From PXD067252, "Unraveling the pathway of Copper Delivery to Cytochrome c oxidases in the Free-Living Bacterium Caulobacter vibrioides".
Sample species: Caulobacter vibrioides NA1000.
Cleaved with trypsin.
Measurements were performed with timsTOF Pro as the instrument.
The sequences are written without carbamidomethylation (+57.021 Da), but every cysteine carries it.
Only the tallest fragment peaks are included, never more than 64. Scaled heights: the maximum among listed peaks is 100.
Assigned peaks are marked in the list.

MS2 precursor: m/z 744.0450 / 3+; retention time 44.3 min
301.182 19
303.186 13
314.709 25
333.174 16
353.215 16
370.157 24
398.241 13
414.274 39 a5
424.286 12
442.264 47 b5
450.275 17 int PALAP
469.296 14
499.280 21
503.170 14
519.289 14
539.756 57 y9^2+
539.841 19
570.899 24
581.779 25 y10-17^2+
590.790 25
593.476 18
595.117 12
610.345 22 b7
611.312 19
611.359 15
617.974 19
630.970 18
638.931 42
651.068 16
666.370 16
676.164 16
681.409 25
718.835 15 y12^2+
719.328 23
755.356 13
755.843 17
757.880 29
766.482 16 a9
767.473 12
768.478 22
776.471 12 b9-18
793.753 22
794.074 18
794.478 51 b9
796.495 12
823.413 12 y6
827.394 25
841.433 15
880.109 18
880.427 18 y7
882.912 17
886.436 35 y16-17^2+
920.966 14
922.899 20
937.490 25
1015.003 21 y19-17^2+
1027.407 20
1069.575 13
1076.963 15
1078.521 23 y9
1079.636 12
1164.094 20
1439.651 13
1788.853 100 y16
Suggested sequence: LASGLPALAPCTPTGCMMLIR
Assignment confidence: 90%
PTMs: only the fixed ones; Matched intensity: 37%; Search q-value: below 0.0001; Source protein: Bifunctional protein FolD (folD, B8H4A3); Position in protein: 132-152; Observed mass: 2229.113 Da